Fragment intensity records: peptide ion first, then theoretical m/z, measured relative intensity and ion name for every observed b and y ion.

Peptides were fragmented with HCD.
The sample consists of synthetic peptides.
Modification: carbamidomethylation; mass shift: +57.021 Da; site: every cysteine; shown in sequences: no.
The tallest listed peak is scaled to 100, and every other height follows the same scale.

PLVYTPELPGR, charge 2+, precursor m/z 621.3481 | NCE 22
175.119/0.4 [y1+] | 211.144/63.6 [b2+] | 310.213/58.2 [b3+] | 329.193/11.0 [y3+] | 334.690/1.5 [y6++] | 385.214/1.3 [y7++] |
442.277/5.0 [y4+] | 466.745/0.7 [y8++] | 473.276/22.5 [b4+] | 516.280/3.6 [y9++] | 571.320/0.7 [y5+] | 572.822/2.7 [y10++] |
574.324/41.8 [b5+] | 668.373/100.0 [y6+] | 671.376/1.2 [b6+] | 769.420/45.9 [y7+] | 800.419/3.0 [b7+] | 913.503/5.6 [b8+] |
932.484/79.6 [y8+] | 1031.552/62.5 [y9+] | 1144.636/5.0 [y10+]

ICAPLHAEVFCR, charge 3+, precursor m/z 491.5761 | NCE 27
175.119/27.2 [y1+] | 274.122/30.8 [b2+] | 346.681/4.4 [b6++] | 442.212/2.7 [b4+] | 459.716/22.2 [y7++] | 516.258/4.3 [y8++] |
555.296/2.9 [b5+] | 564.785/45.0 [y9++] | 581.286/5.5 [y4+] | 600.303/89.8 [y10++] | 680.318/100.0 [y11++] | 710.329/10.9 [y5+] |
781.366/19.2 [y6+] | 918.425/10.6 [y7+] | 1031.509/3.0 [y8+] | 1128.562/7.5 [y9+]

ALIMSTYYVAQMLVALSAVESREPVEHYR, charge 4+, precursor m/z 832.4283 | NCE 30
175.119/11.2 [y1+] | 185.128/44.4 [b2+] | 298.213/42.7 [b3+] | 429.253/9.0 [b4+] | 475.241/4.9 [y3+] | 543.278/5.5 [y8++] |
586.794/6.1 [y9++] | 651.315/10.4 [y10++] | 652.350/4.2 [y17+++] | 700.849/18.3 [y11++] | 736.368/27.7 [y12++] | 762.395/12.1 [y20+++] |
779.884/63.6 [y13++] | 780.396/52.9 [b7+] | 795.418/8.3 [y21+++] | 800.405/13.3 [y6+] | 836.426/54.7 [y14++] | 871.945/91.4 [y15++] |
921.479/100.0 [y16++] | 943.459/11.9 [b8+] | 978.021/47.3 [y17++] | 1042.528/13.7 [b9+] | 1043.541/41.5 [y18++] | 1107.570/37.3 [y19++] |
1113.565/8.0 [b10+] | 1143.089/53.5 [y20++] | 1192.623/32.1 [y21++] | 1274.155/15.5 [y22++]

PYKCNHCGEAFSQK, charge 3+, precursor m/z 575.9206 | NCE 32
147.113/42.9 [y1+] | 195.113/1.5 [b3++] | 261.123/35.2 [b2+] | 275.171/14.8 [y2+] | 362.203/37.9 [y3+] | 389.218/5.1 [b3+] |
400.679/21.5 [b6++] | 463.705/4.0 [y8++] | 480.694/17.3 [b7++] | 509.205/3.5 [b8++] | 509.272/16.2 [y4+] | 532.235/17.7 [y9++] |
549.249/3.5 [b4+] | 573.726/21.5 [b9++] | 580.309/25.7 [y5+] | 589.256/4.4 [y10++] | 609.245/51.9 [b10++] | 663.292/5.1 [b5+] |
669.272/61.8 [y11++] | 682.779/27.6 [b11++] | 709.352/6.1 [y6+] | 726.295/28.9 [b12++] | 733.319/100.0 [y12++] | 766.373/53.5 [y7+] |
790.324/8.2 [b13++] | 800.351/12.1 [b6+] | 814.851/93.2 [y13++] | 926.404/39.3 [y8+] | 960.381/2.0 [b7+] | 1063.463/7.7 [y9+] |
1146.446/1.9 [b9+] | 1177.505/6.4 [y10+] | 1217.483/4.0 [b10+] | 1337.536/6.8 [y11+]

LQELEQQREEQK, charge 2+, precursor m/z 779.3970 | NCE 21
147.113/23.1 [y1+] | 242.150/28.6 [b2+] | 275.171/96.9 [y2+] | 371.193/36.5 [b3+] | 404.214/30.2 [y3+] | 484.277/20.4 [b4+] |
533.257/10.5 [y4+] | 594.304/43.2 [y9++] | 613.319/17.7 [b5+] | 658.826/55.4 [y10++] | 689.358/22.4 [y5+] | 706.344/69.5 [b11++] |
722.855/27.9 [y11++] | 817.416/16.4 [y6+] | 945.475/39.3 [y7+] | 1074.517/21.4 [y8+] | 1154.580/23.0 [b9+] | 1187.601/17.2 [y9+] |
1283.623/100.0 [b10+] | 1316.644/22.9 [y10+] | 1411.681/23.2 [b11+]

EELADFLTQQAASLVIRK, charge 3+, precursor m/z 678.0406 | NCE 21
259.092/15.8 [b2+] | 372.177/5.8 [b3+] | 443.214/3.7 [b4+] | 493.311/4.8 [y9++] | 557.341/3.7 [y10++] | 607.864/34.8 [y11++] |
664.406/47.4 [y12++] | 737.941/48.4 [y13++] | 795.454/100.0 [y14++] | 830.973/59.9 [y15++] | 887.515/36.1 [y16++]